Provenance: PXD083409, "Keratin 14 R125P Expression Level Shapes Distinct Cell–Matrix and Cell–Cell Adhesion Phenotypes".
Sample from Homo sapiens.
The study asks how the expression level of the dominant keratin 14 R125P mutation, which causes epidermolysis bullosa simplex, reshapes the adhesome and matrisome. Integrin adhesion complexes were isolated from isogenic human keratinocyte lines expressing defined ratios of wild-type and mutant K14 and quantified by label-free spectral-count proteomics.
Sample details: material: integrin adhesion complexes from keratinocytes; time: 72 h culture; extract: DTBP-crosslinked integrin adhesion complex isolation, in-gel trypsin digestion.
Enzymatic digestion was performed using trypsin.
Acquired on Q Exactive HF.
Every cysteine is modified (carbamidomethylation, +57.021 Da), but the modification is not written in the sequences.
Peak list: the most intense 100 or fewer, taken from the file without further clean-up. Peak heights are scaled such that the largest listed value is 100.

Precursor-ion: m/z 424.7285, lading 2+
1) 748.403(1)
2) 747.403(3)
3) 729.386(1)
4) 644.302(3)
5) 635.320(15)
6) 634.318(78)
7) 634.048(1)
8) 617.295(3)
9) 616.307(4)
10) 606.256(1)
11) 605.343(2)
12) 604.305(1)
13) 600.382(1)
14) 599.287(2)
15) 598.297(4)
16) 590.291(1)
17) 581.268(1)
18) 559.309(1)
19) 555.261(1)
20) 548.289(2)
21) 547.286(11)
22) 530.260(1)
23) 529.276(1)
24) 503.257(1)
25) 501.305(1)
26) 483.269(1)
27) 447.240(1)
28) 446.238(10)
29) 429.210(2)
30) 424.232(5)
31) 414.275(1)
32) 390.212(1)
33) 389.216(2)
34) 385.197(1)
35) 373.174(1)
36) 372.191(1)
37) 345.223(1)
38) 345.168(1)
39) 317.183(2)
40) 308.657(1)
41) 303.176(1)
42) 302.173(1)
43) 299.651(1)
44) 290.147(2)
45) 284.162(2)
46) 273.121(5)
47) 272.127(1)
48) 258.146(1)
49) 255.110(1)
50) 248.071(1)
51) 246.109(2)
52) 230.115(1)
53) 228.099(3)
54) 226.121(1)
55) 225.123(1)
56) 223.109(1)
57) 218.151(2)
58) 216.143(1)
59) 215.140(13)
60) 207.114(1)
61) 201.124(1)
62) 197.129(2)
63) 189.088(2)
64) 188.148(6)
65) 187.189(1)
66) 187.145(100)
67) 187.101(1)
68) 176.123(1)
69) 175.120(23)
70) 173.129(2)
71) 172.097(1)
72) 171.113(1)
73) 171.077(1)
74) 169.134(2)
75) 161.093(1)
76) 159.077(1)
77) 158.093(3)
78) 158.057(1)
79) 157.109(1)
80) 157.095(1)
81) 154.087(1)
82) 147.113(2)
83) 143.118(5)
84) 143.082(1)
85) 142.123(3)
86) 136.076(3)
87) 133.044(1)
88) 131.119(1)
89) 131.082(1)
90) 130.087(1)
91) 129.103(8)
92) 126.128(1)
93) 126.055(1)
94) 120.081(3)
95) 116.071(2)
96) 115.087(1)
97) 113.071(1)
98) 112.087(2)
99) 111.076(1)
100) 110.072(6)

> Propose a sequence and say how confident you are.
#1 TLSTGVDR	secure

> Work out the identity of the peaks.
112.087 imm. R-NH3, 131.082 TG-CO internal, 157.109 y1-H2O, 158.093 y1-NH3, 159.077 TG internal, 161.093 ST-CO internal, 171.077 ST-H2O internal, 173.129 LS-CO internal, 175.120 y1, 176.123 y1 13C, 187.145 a2, 188.148 a2 13C, 189.088 ST internal, 197.129 b2-H2O, 201.124 LS internal, 215.140 b2, 216.143 b2 13C, 228.099 STG-H2O internal, 246.109 STG internal, 258.146 TGV internal, 272.127 GVD internal, 273.121 y2-NH3, 284.162 b3-H2O, 290.147 y2, 302.173 b3, 308.657 y6-H2O++, 372.191 y3-NH3, 373.174 TGVD internal, 389.216 y3, 429.210 y4-NH3, 446.238 y4, 447.240 y4 13C, 529.276 y5-H2O, 530.260 y5-NH3, 547.286 y5, 548.289 y5 13C, 559.309 b6, 616.307 y6-H2O, 617.295 y6-NH3, 634.318 y6, 635.320 y6 13C, 729.386 y7-H2O, 747.403 y7, 748.403 y7 13C

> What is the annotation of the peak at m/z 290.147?
The identity of the m/z 290.147 peak is y2: the last 2 residues (DR), charge 1+.